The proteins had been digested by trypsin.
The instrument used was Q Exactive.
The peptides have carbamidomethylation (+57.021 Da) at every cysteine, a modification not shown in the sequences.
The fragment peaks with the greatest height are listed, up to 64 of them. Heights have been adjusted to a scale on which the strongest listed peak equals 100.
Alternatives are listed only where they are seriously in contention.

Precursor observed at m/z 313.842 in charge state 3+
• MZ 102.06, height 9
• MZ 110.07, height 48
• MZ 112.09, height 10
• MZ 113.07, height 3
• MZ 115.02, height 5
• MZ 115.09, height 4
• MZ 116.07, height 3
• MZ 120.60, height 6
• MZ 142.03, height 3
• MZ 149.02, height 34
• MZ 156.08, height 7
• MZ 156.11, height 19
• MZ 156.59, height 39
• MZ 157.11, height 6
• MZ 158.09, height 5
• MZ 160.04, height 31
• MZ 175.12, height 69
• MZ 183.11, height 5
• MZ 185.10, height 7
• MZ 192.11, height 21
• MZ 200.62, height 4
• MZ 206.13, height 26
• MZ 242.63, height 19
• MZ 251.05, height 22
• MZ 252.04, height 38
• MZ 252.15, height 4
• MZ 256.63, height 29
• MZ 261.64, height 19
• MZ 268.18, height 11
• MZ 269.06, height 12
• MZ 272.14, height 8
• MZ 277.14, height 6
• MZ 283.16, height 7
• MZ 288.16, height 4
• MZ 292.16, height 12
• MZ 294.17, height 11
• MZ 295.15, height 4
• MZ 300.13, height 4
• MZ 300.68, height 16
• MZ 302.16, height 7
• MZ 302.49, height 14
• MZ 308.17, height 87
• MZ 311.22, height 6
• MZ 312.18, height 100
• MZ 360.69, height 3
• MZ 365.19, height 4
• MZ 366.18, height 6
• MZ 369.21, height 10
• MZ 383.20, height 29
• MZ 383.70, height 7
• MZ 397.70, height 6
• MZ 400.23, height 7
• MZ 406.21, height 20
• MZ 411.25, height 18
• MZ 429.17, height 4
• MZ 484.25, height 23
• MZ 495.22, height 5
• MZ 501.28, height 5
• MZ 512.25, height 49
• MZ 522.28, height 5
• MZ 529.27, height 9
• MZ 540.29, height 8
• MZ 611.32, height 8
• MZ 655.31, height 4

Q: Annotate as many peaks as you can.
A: 102.06 is immonium E, 110.07 is immonium H, 112.09 is immonium R-NH3, 156.59 is y2^2, 157.11 is y1-H2O, 158.09 is y1-NH3, 175.12 is y1, 192.11 is b3-NH3^2, 200.62 is b3^2, 206.13 is y3^2, 256.63 is b4-NH3^2, 261.64 is y4-H2O^2, 268.18 is b2-NH3, 272.14 is int. RD, 294.17 is y2-H2O, 295.15 is y2-NH3, 308.17 is precursor-NH3^3, 312.18 is y2, 366.18 is int. EVH, 383.20 is b6^2, 397.70 is y6-NH3^2, 400.23 is b3, 406.21 is y6^2, 411.25 is y3, 501.28 is a4, 512.25 is b4-NH3, 522.28 is y4-H2O, 529.27 is b4, 540.29 is y4, 611.32 is b5-NH3, 655.31 is y5

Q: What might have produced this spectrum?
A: KRDEVHR
Posterior probability: 99%

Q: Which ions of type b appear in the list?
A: b3, b4 and b6.